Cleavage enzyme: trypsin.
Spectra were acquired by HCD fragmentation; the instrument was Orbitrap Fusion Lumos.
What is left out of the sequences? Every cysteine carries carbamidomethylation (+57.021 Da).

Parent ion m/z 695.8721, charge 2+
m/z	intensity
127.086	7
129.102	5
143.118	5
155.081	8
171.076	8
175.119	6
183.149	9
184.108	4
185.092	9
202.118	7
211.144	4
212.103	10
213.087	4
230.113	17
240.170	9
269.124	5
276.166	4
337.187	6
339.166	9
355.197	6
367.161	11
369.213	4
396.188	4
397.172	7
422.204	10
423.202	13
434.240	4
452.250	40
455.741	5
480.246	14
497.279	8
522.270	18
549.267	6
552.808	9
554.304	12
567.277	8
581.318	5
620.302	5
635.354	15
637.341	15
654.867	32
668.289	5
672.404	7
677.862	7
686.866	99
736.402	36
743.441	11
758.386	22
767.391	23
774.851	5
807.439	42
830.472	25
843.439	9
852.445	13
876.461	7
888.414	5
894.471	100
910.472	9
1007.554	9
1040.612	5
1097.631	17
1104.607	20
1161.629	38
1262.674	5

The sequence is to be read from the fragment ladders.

The 2+ precursor at m/z 695.8721 corresponds to a neutral mass of 1389.730 Da.

Here is the y series, read from the C-terminus and starting from water plus a proton (19.018):
y1 175.119: +156.101 = R
y2 276.166: +101.047 = T
y3 423.202: +147.036 = M(+15.99)
y4 522.270: +99.068 = V
y5 635.354: +113.084 = L/I
y6 736.402: +101.048 = T
y7 807.439: +71.037 = A
y8 894.471: +87.032 = S
y9 1007.554: +113.083 = L/I
y10 1104.607: +97.053 = P
y11 1161.629: +57.022 = G
y12 1262.674: +101.045 = T
Going from the last y ion to the whole peptide (MH+): 128.06 = Q

It matches QTGPISATLVM(ox)TR, which is 1389.729 Da by calculation. Telling L from I takes more than these masses.

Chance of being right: 0.99
Peaks accounted for:
  127.086 internal-GP-CO
  155.081 internal-GP
  175.119 y1
  183.149 internal-PI-CO
  202.118 a2
  211.144 internal-PI
  212.103 b2-H2O
  213.087 b2-NH3
  230.113 b2
  269.124 b3-H2O
  276.166 y2
  355.197 internal-GPIS
  367.161 b4-NH3
  369.213 internal-TGPI
  423.202 y3
  480.246 b5-NH3
  522.270 y4
  552.808 y10(2+)
  567.277 b6-NH3
  581.318 y11(2+)
  635.354 y5
  672.404 y6-CH4SO
  686.866 precursor-H2O(2+)
  736.402 y6
  743.441 y7-CH4SO
  807.439 y7
  830.472 y8-CH4SO
  852.445 b9-NH3
  876.461 y8-H2O
  894.471 y8
  1007.554 y9
  1040.612 y10-CH4SO
  1097.631 y11-CH4SO
  1104.607 y10
  1161.629 y11
  1262.674 y12